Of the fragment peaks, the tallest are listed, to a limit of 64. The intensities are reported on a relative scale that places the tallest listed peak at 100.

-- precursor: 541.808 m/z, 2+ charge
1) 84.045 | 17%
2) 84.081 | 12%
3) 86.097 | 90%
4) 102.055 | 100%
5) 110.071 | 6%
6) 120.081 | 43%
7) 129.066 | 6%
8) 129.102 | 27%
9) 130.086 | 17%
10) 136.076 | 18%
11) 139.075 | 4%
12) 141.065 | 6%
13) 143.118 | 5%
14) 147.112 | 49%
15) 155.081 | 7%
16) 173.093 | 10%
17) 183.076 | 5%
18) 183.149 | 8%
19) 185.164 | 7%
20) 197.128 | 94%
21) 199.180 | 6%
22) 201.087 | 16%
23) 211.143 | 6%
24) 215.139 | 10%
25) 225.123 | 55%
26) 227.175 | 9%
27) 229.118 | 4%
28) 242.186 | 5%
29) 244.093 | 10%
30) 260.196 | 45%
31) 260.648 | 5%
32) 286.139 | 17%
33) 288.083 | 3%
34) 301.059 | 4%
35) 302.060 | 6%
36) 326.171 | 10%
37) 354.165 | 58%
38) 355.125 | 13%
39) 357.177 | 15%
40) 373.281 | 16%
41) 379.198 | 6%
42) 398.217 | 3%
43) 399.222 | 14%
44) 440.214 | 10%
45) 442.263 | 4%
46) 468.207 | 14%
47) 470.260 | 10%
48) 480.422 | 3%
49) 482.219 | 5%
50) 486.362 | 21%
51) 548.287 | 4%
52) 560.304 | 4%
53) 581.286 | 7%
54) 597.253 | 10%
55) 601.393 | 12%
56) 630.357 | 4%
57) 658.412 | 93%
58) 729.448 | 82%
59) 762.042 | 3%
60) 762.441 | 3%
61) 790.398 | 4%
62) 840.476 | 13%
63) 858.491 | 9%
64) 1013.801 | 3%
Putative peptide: [Gln->pyro-Glu]-QLEAGDLILK, 99%
Cleavages seen: 8 of 9
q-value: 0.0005
Observed mass: 1081.601 Da
Order taken from the database: Q1-L2
Labelled peaks: 147.112 y1 | 260.196 y2 | 373.281 y3 | 486.362 y4 | 601.393 y5 | 658.412 y6 | 729.448 y7 | 858.491 y8 | 225.123 b2 | 354.165 b3 | 482.219 b5 | 597.253 b6 | 129.102 y1-H2O | 130.086 y1-NH3 | 242.186 y2-H2O | 840.476 y8-H2O | 84.045 a1 | 197.128 a2 | 326.171 a3 | 129.066 AG internal | 173.093 EA-CO internal | 183.076 EA-H2O internal | 199.180 LI-CO internal | 201.087 EA internal | 227.175 LI internal | 229.118 DL internal | 244.093 AGD internal | 286.139 GDL internal | 357.177 AGDL internal | 399.222 GDLI internal | 84.081 Imm-K-NH3 | 86.097 Imm-L/I | 102.055 Imm-E

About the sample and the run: The sample was obtained from Flavobacterium johnsoniae. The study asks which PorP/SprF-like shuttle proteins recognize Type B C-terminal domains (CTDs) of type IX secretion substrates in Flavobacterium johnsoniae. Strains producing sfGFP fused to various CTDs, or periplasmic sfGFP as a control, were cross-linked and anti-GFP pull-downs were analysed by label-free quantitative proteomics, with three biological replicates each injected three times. Recorded for this sample: strain: CJ1827 (streptomycin-resistant derivative of ATCC 17061); material: cell lysate; medium: Casitone Yeast Extract (CYE); extract: anti-GFP co-immunoprecipitation after DSSO cross-linking. For digestion, trypsin was used. Instrument used: Q Exactive Plus. Processing: isotope clusters collapsed and converted to charge 1; other peaks left as measured.